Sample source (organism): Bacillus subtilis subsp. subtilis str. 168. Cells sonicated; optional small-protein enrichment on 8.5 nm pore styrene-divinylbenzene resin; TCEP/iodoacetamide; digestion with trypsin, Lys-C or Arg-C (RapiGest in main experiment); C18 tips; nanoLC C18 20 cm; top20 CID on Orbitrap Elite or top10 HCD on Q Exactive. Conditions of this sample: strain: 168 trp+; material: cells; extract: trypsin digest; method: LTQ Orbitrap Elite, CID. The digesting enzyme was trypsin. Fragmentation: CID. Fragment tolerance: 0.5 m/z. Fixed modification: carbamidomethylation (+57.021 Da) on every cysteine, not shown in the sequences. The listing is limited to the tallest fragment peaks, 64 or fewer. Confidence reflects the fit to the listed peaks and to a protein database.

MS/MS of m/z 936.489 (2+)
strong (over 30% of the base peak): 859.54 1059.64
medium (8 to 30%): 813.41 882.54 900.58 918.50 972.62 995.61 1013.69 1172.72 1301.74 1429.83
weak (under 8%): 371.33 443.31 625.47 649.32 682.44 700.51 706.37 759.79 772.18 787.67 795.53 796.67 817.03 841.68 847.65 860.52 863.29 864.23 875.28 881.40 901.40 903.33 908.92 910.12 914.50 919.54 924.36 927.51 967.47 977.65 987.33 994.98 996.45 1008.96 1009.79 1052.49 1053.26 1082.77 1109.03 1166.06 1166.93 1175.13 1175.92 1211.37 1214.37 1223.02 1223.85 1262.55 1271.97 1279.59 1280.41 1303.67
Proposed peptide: SELIQEISLPLSEEER (0.90)
Mods: none; Theoretical neutral mass: 1870.9524 Da; Matched intensity: 70%; Backbone bonds with an ion: 7 of 15; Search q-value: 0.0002
Fragment ions:
| m/z | ion |
|---|---|
| 649.32 | y5 |
| 859.54 | y7 |
| 972.62 | y8 |
| 1059.64 | y9 |
| 1172.72 | y10 |
| 1301.74 | y11 |
| 1429.83 | y12 |
| 443.31 | b4 |
| 700.51 | b6 |
| 813.41 | b7 |
| 900.58 | b8 |
| 1013.69 | b9 |
| 682.44 | b6-H2O |
| 795.53 | b7-H2O |
| 882.54 | b8-H2O |
| 995.61 | b9-H2O |
| 796.67 | b7-H2O isotope |
| 860.52 | y7 isotope |
| 901.40 | b8 isotope |
| 996.45 | b9-H2O isotope |